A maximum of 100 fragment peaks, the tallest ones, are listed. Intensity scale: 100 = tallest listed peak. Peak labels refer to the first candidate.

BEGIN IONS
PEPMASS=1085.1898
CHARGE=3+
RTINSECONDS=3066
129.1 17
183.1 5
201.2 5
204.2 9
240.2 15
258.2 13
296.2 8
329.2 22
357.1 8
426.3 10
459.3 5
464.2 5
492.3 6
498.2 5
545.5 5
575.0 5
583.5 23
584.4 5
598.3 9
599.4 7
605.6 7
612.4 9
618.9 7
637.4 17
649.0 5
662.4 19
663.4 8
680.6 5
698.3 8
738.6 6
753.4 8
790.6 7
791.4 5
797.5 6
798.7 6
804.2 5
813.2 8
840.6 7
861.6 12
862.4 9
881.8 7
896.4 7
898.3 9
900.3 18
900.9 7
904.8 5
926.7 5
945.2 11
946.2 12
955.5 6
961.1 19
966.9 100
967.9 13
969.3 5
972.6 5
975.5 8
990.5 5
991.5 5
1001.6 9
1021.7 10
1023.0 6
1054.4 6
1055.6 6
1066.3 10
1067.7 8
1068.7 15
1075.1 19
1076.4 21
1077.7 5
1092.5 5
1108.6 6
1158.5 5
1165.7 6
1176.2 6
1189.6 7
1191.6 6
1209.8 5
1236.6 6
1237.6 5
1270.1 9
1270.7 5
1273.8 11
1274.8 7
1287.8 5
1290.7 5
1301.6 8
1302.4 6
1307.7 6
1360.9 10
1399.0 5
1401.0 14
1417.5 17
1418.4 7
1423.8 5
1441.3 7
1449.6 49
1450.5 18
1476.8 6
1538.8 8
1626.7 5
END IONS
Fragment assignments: y(2) +GK 204.2, y(6) 662.4, y(7) +K 790.6, y(8) +A 861.6, y(9) +E 990.5, y(10)++ +V 545.5, y(12) +PS 1273.8, y(12)++ 637.4, y(13) +S 1360.9, y(27)++ 1301.6, y(29)++ +PT 1401.0, y(30)++ +P 1449.6, y(30)+++ 966.9, b(2) +LS 201.2, b(3) +G 258.2, b(4) +V 357.1, y(1)-H2O 129.1, y(9)-H2O 972.6, b(3)-H2O 240.2, a(5) 426.3, y(6) 13C 663.4, y(12) 13C 1274.8
Peptide matches:
1. LSGVPPTPESGSSGPNGAGEDSPSVEAKPTM(ox)LGK 99%
PTMs: oxidation on M31; Formula: C136H221N37O53S; Mass error: +0.6 ppm; Intensity explained: 36%; Backbone bonds with an ion: 13 of 33; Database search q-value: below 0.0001; Organism: Toxoplasma gondii; Precursor neutral mass: 3252.548 Da

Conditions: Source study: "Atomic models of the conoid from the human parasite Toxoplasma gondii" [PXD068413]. Sampled organism(s): Toxoplasma gondii. Proteolysis: trypsin. Instrument | Orbitrap Eclipse. Fragment m/z values are accurate only to about 0.5.